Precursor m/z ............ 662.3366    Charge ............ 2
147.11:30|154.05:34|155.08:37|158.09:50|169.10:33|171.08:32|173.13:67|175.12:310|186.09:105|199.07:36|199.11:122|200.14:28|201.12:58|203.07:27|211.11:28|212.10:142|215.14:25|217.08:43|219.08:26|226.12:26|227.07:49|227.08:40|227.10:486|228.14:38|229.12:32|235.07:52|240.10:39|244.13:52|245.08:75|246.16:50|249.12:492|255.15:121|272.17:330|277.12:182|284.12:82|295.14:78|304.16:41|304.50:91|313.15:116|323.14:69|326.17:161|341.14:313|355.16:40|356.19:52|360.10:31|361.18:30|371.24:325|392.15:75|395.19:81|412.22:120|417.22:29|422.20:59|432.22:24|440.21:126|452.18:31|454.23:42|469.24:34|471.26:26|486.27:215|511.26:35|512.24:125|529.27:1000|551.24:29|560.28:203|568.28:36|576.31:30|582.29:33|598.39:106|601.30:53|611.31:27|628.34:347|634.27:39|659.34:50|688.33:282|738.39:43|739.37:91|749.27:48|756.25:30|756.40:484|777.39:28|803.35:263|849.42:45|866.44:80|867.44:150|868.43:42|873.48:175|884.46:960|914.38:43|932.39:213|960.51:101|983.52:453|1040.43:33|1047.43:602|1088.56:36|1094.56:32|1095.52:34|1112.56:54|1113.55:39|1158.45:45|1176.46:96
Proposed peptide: GGPEVQQVPAGER
Match confidence: 99%
Molecular formula: C55H90N18O20; Monoisotopic mass: 1322.6579 Da; Explained intensity: 55%; Bond coverage: 10 of 12; Organism: Homo sapiens; Measured neutral mass: 1322.659 Da
Annotated peaks: [(155.08, "GP internal"), (158.09, "y1-NH3"), (169.10, "PA internal"), (175.12, "y1"), (199.11, "PE-CO internal"), (200.14, "VQ-CO internal"), (201.12, "EV-CO internal"), (211.11, "EV-H2O internal"), (212.10, "b3"), (226.12, "PAG internal"), (227.10, "PE internal"), (228.14, "VQ internal"), (229.12, "EV internal"), (284.12, "GPE internal"), (304.16, "y2"), (313.15, "a4"), (323.14, "b4-H2O"), (326.17, "PEV internal"), (341.14, "b4"), (355.16, "PAGE internal"), (356.19, "VQQ internal"), (361.18, "y3"), (412.22, "a5"), (422.20, "b5-H2O"), (432.22, "y4"), (440.21, "b5"), (454.23, "PEVQ internal"), (511.26, "y5-H2O"), (512.24, "y5-NH3"), (529.27, "y5"), (551.24, "b6-NH3"), (568.28, "b6"), (582.29, "PEVQQ internal"), (611.31, "y6-NH3"), (628.34, "y6"), (738.39, "y7-H2O"), (739.37, "y7-NH3"), (756.40, "y7"), (777.39, "b8-H2O"), (866.44, "y8-H2O"), (867.44, "y8-NH3"), (884.46, "y8"), (983.52, "y9"), (1094.56, "y10-H2O"), (1112.56, "y10")]

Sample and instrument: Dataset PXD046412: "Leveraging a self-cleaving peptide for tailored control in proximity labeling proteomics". The sample was prepared from Homo sapiens. Sample details: material: cells; extract: streptavidin pull-down of biotinylated proteins. Peptides were produced with trypsin as the protease. The peptides were measured on Q Exactive HF. These are deconvoluted peaks, so an ion of higher charge, the precursor included, can appear at its 1+ m/z.